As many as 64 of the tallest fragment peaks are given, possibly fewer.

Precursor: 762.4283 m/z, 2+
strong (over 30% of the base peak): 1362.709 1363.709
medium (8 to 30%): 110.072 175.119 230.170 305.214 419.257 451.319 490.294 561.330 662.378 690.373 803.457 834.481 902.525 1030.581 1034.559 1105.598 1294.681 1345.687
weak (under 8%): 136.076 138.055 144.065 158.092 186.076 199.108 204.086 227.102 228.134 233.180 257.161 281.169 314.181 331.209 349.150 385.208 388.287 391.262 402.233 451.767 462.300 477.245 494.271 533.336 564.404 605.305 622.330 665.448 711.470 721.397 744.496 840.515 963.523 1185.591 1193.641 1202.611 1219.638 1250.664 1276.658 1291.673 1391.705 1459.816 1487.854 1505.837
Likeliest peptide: (tmtpro)-NAAEIVQYGVR
Match confidence: 99%
Runners-up: none found
Modified residues: a TMTpro tag on the N-terminus; Elemental formula: C61[13C]7H111N17[15N]2O20; Theoretical neutral mass: 1522.8428 Da; Cleavages seen: 10 of 10; Species: Mus musculus; Observed mass: 1522.842 Da; Stretches of unproven order: none
Peak annotations: 175.119 y1, 331.209 y3, 494.271 y4, 622.330 y5, 721.397 y6, 834.481 y7, 963.523 y8, 1034.559 y9, 1105.598 y10, 419.257 b1, 490.294 b2, 561.330 b3, 690.373 b4, 803.457 b5, 902.525 b6, 1030.581 b7, 1193.641 b8, 1250.664 b9, 158.092 y1-NH3, 257.161 y2-NH3, 314.181 y3-NH3, 477.245 y4-NH3, 605.305 y5-NH3, 391.262 a1, 462.300 a2, 533.336 a3, 662.378 a4, 228.134 internal VQ, 349.150 internal QYG, 385.208 internal AAEI, 136.076 imm. Y, 305.214 intact tag

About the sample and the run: This sample is of Mus musculus origin. Sample conditions: strain: C57BL/6J; genotype: wild type; mixed in run: ages 6, 15, 24 and 30 months. The protein sample was treated with trypsin for digestion. Spectrometer: Orbitrap Fusion Lumos.